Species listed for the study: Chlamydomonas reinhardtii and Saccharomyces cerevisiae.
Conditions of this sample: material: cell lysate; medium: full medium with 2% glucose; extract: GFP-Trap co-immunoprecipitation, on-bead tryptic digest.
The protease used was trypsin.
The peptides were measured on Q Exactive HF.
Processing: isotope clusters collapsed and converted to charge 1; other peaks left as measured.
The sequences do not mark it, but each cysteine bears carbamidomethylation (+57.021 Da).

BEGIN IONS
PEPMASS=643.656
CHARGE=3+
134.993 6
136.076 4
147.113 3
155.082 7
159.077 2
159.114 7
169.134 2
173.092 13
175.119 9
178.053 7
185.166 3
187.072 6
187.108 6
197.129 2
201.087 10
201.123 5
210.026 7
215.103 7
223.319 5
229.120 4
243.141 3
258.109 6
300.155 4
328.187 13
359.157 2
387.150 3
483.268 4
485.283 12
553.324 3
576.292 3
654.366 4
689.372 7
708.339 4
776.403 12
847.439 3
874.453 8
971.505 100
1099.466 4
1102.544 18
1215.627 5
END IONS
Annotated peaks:
imm Y: 136.076
internal PG: 155.082
internal EG-28: 159.077
a2: 173.092
y1: 175.119
internal EG: 187.072
internal DV-28: 187.108
b2: 201.087
internal ID-28: 201.123
internal DV: 215.103
internal ID: 229.120
b3: 258.109
internal GEI: 300.155
internal IDV: 328.187
a4: 359.157
b4: 387.150
y4: 553.324
y5: 654.366
y7: 874.453
y8: 971.505
y9: 1102.544
y10: 1215.627
Possible identities:
#1 AEGEIDVLMPGYTHLQR, probability 99%
Modifications: none; Elemental formula: C84H133N23O27S; Calculated monoisotopic mass: 1927.9462 Da; Explained intensity: 72%; Bond coverage: 10 of 16; From protein: Argininosuccinate lyase (ARG4, P04076); Measured neutral mass: 1927.946 Da; Residues the ladder does not order: A1-E2, I5-V7, G11-Y12, H14-Q16